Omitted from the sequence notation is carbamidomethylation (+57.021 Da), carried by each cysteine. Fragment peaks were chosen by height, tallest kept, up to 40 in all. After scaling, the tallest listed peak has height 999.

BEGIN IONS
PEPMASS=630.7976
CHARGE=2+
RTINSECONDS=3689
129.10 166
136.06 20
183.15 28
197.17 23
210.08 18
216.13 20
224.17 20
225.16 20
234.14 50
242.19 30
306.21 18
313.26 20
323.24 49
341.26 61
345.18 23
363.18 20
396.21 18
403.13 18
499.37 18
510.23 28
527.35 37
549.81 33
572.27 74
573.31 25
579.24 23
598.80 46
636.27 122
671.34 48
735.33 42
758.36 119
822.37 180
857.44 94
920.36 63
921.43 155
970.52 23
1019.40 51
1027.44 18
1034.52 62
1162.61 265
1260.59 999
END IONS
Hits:
- KLVSVGS[Phospho]M[Oxidation]ESK	0.99
Modifications: phosphorylation on S7 and oxidation on M8
Monoisotopic mass: 1259.5833 Da
Error: -2.1 ppm
Matched intensity: 72%
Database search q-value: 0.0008
Observed mass: 1259.581 Da
Peptide ends: one end was not made by the enzyme
Residues the ladder does not order: K1-L2, S4-V5, G6-S7, S10-K11
Explained peaks: 234.14 is y2; 363.18 is y3; 510.23 is y4; 920.36 is y8; 1019.40 is y9; 242.19 is b2; 341.26 is b3; 527.35 is b5; 1027.44 is b9; 129.10 is y1-H2O; 345.18 is y3-H2O; 579.24 is y5-H3PO4; 636.27 is y6-H3PO4; 735.33 is y7-H3PO4; 822.37 is y8-H3PO4; 921.43 is y9-H3PO4; 1034.52 is y10-H3PO4; 225.16 is b2-NH3; 323.24 is b3-H2O; 313.26 is a3; 598.80 is p-CH4SO^2+; 1260.59 is p

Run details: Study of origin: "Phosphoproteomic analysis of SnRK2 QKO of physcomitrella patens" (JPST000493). Sample details: organism: Physcomitrella patens. The proteins had been digested by trypsin. These spectra were measured on TripleTOF 5600.